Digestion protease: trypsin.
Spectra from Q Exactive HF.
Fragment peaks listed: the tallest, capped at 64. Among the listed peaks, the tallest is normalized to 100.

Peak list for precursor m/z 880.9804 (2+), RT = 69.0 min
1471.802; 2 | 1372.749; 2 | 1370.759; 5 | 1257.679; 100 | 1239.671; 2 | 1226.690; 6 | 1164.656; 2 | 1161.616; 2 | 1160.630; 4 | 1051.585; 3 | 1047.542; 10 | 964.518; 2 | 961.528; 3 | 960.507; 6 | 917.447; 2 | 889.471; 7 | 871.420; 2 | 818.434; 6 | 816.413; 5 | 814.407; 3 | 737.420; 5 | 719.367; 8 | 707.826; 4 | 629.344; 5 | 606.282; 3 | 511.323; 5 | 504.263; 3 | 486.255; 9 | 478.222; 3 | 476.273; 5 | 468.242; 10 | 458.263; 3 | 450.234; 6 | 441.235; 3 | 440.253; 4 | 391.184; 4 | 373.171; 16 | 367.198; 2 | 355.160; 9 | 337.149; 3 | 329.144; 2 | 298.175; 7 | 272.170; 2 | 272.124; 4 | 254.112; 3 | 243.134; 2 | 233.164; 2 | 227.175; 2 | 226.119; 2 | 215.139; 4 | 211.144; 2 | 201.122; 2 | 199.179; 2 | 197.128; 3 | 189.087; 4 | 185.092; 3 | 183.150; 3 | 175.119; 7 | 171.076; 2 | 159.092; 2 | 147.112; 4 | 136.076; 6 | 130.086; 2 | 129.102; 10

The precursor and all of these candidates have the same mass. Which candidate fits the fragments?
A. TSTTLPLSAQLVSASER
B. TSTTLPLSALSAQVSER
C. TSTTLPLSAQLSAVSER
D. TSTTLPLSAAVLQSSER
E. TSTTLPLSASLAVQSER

Select D (TSTTLPLSAAVLQSSER).

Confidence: 0.90
Assignments: 171.08 b2-H2O; 175.12 y1; 183.15 int(LP-CO); 189.09 b2; 197.13 int(TL-H2O); 201.12 int(LS); 211.14 int(LP); 215.14 int(TL); 272.12 b3-H2O; 298.18 int(PLS); 373.17 b4-H2O; 391.18 b4; 440.25 int(PLSAA); 476.27 a5; 478.22 y4; 486.26 b5-H2O; 504.26 b5; 606.28 y5; 629.34 y12²⁺; 719.37 y6; 818.43 y7; 889.47 y8; 960.51 y9; 1047.54 y10; 1160.63 y11; 1239.67 y12-H2O; 1257.68 y12; 1370.76 b14; 1471.80 y14